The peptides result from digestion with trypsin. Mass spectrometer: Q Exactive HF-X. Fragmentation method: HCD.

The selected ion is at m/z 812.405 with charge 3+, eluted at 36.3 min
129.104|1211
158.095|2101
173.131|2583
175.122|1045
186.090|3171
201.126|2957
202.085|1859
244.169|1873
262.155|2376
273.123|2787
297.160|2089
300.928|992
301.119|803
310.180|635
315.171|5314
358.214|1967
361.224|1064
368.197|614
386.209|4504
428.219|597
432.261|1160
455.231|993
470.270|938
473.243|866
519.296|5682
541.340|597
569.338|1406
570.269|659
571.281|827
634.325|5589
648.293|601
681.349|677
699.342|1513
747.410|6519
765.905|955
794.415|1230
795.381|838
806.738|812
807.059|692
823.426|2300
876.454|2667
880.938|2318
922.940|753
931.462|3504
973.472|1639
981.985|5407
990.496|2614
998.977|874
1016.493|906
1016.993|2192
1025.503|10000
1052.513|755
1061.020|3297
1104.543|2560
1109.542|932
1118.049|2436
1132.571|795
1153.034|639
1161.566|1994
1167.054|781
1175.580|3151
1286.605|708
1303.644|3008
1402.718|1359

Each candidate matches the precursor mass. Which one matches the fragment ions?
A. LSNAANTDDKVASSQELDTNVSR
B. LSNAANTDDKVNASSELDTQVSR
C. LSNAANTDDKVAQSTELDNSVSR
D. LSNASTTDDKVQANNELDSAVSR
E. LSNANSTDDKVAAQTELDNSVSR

D
How many b and y ions match? 11 for A, 11 for B, 11 for C, 26 for D and 10 for E.

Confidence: confident
Marked peaks: y1 (175.122); y2 (262.155); y3 (361.224); y4 (432.261); y5 (519.296); y6 (634.325); y7 (747.410); y8 (876.454); y9 (990.496); y10 (1104.543); y11 (1175.580); y12 (1303.644); y13 (1402.718); y14++ (765.905); y15++ (823.426); y16++ (880.938); y17++ (931.462); y18++ (981.985); y19++ (1025.503); y20++ (1061.020); y21++ (1118.049); y22++ (1161.566); b2 (201.126); b3 (315.171); b4 (386.209); b5 (473.243); b11 (1132.571); y1-NH3 (158.095); y9-NH3 (973.472); y12-NH3 (1286.605); y17-NH3++ (922.940); y19-H2O++ (1016.493); y19-NH3++ (1016.993); y20-NH3++ (1052.513); b3-H2O (297.160); b4-H2O (368.197); b5-H2O (455.231); a2 (173.131); a4 (358.214); int NA (186.090); int SN (202.085); int SNA (273.123)